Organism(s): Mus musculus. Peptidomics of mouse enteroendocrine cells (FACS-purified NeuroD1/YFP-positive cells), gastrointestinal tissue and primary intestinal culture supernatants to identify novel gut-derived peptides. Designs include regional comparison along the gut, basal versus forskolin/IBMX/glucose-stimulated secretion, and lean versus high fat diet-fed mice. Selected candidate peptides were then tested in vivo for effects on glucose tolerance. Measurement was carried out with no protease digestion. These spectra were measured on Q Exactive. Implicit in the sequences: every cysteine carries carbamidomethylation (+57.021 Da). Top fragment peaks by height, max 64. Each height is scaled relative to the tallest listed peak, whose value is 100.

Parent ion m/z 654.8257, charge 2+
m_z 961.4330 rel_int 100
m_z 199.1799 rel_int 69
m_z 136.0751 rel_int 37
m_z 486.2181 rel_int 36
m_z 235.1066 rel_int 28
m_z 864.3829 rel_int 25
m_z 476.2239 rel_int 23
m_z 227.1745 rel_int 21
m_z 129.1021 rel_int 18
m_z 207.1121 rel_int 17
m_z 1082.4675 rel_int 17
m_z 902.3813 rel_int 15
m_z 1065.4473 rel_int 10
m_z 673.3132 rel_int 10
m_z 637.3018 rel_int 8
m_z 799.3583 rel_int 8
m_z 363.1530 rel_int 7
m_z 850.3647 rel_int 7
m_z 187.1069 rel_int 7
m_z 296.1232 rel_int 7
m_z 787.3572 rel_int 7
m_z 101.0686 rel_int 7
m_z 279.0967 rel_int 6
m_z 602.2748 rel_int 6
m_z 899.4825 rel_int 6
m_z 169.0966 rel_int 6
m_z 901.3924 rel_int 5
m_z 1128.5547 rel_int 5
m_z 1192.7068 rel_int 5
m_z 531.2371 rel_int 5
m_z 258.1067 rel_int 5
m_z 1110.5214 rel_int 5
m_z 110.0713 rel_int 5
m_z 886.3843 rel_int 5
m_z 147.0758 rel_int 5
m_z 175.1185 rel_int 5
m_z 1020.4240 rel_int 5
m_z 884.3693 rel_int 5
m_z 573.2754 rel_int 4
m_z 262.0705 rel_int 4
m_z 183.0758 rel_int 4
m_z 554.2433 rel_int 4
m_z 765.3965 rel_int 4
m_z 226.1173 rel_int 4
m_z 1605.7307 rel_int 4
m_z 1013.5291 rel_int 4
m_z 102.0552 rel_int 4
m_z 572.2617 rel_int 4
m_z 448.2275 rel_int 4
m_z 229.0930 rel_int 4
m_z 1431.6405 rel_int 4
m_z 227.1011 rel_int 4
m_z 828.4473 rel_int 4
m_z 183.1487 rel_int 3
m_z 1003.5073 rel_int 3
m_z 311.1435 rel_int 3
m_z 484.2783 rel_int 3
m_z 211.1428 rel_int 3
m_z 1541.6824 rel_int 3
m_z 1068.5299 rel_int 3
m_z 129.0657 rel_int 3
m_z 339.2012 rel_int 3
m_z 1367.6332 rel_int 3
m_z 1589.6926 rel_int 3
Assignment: LITGKEDAANNY (probable, 90%)
PTMs: none | Chemical formula: C56H89N15O21 | Theoretical neutral mass: 1307.6357 Da | Error: +0.8 ppm | Intensity explained: 29% | Bonds covered: 4 of 11 | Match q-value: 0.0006 | Measured neutral mass: 1307.637 Da
Fragment ions: 199.1799: a2+; 136.0751: imm(Y); 227.1745: b2+; 1082.4675: y10+; 1065.4473: y10-NH3+; 296.1232: y2+; 279.0967: y2-NH3+; 899.4825: b9+; 258.1067: DAA internal; 1110.5214: b11-NH3+; 1013.5291: b10+; 102.0552: imm(E); 828.4473: b8+